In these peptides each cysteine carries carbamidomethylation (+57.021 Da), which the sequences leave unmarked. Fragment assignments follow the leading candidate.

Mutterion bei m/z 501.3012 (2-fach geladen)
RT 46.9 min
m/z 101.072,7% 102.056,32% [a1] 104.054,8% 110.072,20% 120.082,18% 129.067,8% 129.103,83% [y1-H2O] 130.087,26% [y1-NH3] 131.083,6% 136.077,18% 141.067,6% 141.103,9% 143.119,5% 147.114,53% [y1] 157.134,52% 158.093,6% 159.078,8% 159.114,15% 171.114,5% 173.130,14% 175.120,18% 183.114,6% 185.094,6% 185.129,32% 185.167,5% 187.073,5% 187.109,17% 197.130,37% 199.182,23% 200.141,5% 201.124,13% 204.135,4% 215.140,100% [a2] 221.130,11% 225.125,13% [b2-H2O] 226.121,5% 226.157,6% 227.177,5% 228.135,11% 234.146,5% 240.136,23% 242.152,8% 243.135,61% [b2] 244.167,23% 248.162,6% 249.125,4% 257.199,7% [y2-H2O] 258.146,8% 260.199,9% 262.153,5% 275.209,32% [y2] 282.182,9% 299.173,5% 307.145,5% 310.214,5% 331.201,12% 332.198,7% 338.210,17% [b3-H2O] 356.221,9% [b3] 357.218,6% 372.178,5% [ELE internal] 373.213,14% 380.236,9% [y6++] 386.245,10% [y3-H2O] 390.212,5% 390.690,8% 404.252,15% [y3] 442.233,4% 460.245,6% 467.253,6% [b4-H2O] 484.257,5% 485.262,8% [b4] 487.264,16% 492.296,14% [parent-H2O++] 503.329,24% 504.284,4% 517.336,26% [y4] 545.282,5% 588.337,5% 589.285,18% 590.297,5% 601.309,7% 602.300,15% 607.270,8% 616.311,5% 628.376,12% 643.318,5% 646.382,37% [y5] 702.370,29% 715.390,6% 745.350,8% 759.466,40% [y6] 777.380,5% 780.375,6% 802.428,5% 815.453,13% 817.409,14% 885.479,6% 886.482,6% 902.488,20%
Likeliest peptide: ELLELEKK (prob. 0.99)
Modified residues: none
Precursor error: +7.4 ppm
Intensity explained: 42%
Cleavages seen: 6 of 7
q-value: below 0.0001
Protein: Nucleosome assembly protein 1 (NAP1, Q5AAI8)
Protein positions: 117-124
Observed mass: 1000.588 Da
Order not shown by the fragments: E1-L2
Probably co-isolated: VSIIEESPK/2 at m/z 501.28, with b2 187.109, y2 244.167, y3 331.201, y4 460.245, y5 589.285, y6 702.370, y7 815.453, y8 902.488

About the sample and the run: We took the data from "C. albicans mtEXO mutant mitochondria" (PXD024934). The biological material was derived from Candida albicans. Digestion of the proteins employed trypsin. Mass spectrometer: LTQ Orbitrap Elite. Fragmentation method: HCD.